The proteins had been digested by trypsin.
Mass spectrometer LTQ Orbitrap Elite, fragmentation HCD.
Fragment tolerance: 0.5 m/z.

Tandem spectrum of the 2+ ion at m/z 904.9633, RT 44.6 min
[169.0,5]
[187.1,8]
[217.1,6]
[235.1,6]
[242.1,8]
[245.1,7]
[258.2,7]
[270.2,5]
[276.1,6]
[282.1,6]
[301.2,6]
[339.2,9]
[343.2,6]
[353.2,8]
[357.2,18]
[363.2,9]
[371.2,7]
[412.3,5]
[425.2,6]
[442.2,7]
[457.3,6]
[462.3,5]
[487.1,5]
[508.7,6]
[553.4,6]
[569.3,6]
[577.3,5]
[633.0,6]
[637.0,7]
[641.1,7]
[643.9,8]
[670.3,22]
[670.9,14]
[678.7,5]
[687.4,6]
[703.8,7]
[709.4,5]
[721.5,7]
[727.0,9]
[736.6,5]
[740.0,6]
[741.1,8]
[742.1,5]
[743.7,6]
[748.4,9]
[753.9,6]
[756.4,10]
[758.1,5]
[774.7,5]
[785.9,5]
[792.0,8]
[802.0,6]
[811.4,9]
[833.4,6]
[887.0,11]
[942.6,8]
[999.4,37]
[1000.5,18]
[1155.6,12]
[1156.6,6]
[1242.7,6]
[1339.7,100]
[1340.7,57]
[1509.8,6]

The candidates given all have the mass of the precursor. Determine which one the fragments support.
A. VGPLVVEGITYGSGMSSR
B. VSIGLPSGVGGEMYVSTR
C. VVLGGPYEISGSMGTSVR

B = VSIGLPSGVGGEMYVSTR. Count the b and y ions that match: 1 for A, 14 for B and 2 for C.

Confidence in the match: confident
Peak identities: 276.1 y2; 363.2 y3; 462.3 y4; 756.4 y6; 942.6 y8; 999.4 y9; 1155.6 y11; 1242.7 y12; 1339.7 y13; 670.3 y13^2; 727.0 y14^2; 1509.8 y15; 187.1 b2; 357.2 b4; 258.2 y2-H2O; 169.0 b2-H2O; 339.2 b4-H2O; 1000.5 y9 13C; 1340.7 y13 13C